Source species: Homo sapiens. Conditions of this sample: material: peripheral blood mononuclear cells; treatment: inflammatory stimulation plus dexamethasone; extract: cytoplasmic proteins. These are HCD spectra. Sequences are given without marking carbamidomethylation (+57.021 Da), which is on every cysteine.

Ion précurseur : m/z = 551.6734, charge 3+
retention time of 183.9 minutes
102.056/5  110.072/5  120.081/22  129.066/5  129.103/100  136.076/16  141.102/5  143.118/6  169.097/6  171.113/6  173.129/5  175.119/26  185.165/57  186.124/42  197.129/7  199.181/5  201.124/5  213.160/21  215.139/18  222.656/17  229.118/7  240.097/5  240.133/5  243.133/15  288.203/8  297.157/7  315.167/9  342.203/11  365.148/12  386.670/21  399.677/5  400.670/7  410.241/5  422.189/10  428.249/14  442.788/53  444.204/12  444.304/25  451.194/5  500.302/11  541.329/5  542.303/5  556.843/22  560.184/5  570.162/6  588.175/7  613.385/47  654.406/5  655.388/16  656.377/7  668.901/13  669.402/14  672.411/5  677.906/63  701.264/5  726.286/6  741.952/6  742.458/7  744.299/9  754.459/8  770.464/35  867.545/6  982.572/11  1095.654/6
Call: IGKEIIDLVLDRIR [0.99]
Molecular formula: C74H133N21O21
Calculated mass: 1651.9985 Da
Intensity explained: 68%
Neutral mass: 1651.998 Da
Order not fixed by the main ion series: L8-V9, L10-D11
Peak annotations: 102.056: imm E, 141.102: b3-18^2, 143.118: a2, 171.113: b2, 175.119: y1, 185.165: internal LV-28, 186.124: internal GK, 201.124: internal ID-28, 213.160: internal LV, 215.139: internal EI-28, 222.656: y3^2, 229.118: internal ID, 243.133: internal EI, 288.203: y2, 297.157: internal GKE-18, 315.167: internal GKE, 342.203: internal IID, 410.241: b4-18, 428.249: b4, 442.788: y7^2, 444.304: y3, 500.302: y8^2, 541.329: b5, 542.303: y4-17, 556.843: y9^2, 613.385: y10^2, 655.388: y5-17, 668.901: y11-18^2, 669.402: y11-18^2 iso1, 672.411: y5, 677.906: y11^2, 741.952: y12^2, 742.458: y12^2 iso1, 754.459: y6-17, 770.464: y13^2, 867.545: y7-17, 982.572: y8-17, 1095.654: y9-17